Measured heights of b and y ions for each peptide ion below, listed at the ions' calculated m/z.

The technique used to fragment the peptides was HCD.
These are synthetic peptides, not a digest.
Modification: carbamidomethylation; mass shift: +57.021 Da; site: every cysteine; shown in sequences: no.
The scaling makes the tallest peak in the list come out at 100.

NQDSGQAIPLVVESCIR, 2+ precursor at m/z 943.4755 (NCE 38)
175.119 ... 8 <y1>
243.109 ... 14 <b2>
288.203 ... 2 <y2>
358.136 ... 7 <b3>
445.168 ... 3 <b4>
448.234 ... 2 <y3>
502.189 ... 3 <b5>
535.266 ... 16 <y4>
630.248 ... 2 <b6>
664.308 ... 7 <y5>
701.285 ... 5 <b7>
763.377 ... 12 <y6>
814.369 ... 1 <b8>
862.445 ... 6 <y7>
975.529 ... 3 <y8>
1072.582 ... 100 <y9>
1185.666 ... 15 <y10>
1256.703 ... 14 <y11>
1384.762 ... 2 <y12>
1441.783 ... 4 <y13>
1528.815 ... 3 <y14>
1643.842 ... 2 <y15>

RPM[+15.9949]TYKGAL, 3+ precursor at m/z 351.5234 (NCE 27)
132.102 ... 42 <y1>
201.102 ... 16 <b3^2>
203.139 ... 4 <y2>
254.161 ... 100 <b2>
388.255 ... 28 <y4>
401.197 ... 8 <b3>
425.716 ... 12 <b7^2>
461.234 ... 15 <b8^2>
502.244 ... 5 <b4>
551.319 ... 27 <y5>
652.366 ... 3 <y6>
665.308 ... 12 <b5>
793.403 ... 4 <b6>

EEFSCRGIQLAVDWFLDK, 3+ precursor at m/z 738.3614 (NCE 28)
147.113 ... 22 <y1>
259.092 ... 25 <b2>
262.140 ... 22 <y2>
375.224 ... 19 <y3>
554.248 ... 30 <b9^2>
610.790 ... 21 <b10^2>
646.309 ... 15 <b11^2>
708.372 ... 27 <y5>
823.398 ... 71 <y6>
904.462 ... 77 <y15^2>
922.467 ... 80 <y7>
977.996 ... 100 <y16^2>
979.430 ... 20 <b8>
993.504 ... 66 <y8>
1106.588 ... 49 <y9>
1234.647 ... 17 <y10>

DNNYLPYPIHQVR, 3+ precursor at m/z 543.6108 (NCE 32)
175.119 ... 6 <y1>
230.077 ... 24 <b2>
270.156 ... 8 <y4^2>
326.698 ... 1 <y5^2>
344.120 ... 12 <b3>
375.224 ... 63 <y6^2>
402.246 ... 6 <y3>
456.756 ... 17 <y7^2>
505.283 ... 40 <y8^2>
507.183 ... 6 <b4>
539.305 ... 23 <y4>
561.825 ... 17 <y9^2>
652.389 ... 6 <y5>
749.442 ... 100 <y6>
912.505 ... 12 <y7>
1009.558 ... 33 <y8>
1122.642 ... 2 <y9>